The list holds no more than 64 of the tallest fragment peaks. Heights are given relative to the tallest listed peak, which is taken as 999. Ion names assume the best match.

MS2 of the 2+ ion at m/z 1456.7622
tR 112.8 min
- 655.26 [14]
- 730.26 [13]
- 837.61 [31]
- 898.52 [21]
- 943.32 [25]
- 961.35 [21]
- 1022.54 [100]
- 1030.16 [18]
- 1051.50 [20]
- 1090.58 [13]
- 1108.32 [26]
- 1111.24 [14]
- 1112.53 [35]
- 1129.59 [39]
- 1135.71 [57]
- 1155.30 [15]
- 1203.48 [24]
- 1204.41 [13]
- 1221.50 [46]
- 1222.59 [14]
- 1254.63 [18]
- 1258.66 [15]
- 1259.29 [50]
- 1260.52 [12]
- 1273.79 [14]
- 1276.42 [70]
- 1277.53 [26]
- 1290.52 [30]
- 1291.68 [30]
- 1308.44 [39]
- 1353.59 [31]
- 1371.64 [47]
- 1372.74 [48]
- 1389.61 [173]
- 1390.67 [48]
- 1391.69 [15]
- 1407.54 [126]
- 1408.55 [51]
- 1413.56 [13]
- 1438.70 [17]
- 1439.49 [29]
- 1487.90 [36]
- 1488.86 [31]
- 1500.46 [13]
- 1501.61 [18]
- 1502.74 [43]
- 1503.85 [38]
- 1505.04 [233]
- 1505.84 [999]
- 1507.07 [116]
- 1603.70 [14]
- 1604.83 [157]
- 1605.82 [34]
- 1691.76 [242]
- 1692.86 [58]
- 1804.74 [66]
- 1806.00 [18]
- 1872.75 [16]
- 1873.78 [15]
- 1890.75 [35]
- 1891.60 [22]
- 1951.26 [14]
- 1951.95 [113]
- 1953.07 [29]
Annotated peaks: b9-H2O (943.32); b9 (961.35); y10 (1022.54); b10 (1108.32); y11 (1135.71); b11-H2O (1203.48); b11 (1221.50); b11 isotope (1222.59); b12-H2O (1290.52); b12-NH3 (1291.68); b12 (1308.44); y25++ (1371.64); b13-H2O (1389.61); b13 (1407.54); y14 (1505.84); y15 (1604.83); y15 isotope (1605.82); y16 (1691.76); y16 isotope (1692.86); y17 (1804.74); b17 (1890.75); b17 isotope (1891.60); y18 (1951.95); y18 isotope (1953.07)
Best candidate: GLYGINEDVFLSVPC(+57.02)ILGQNGISDVVK(+6.02)
Confidence: 90%
PTMs: carbamidomethylation on C15 and a heavy SILAC label on K27; Formula: C124[13C]6H208N32O41S; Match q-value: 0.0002; Organism: Mus musculus; Precursor neutral mass: 2911.510 Da; Order taken from the database: G1-L2, Y3-V9, P14-I16, G18-K27

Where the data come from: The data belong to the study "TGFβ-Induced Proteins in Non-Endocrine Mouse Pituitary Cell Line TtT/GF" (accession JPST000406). Sample source (organism): Mus musculus. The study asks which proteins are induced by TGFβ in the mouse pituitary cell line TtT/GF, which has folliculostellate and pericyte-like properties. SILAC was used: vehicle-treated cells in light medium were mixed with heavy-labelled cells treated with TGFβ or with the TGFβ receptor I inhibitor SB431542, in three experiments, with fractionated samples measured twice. Experimental condition: strain: TtT/GF; material: cultured cells; silac mix: vehicle (light) and SB431542 TGFβ receptor I inhibitor (heavy); fraction: fraction 2. Protease used: trypsin. MS instrument: LTQ Orbitrap. Fragment masses are of low resolution, good to about 0.5 m/z.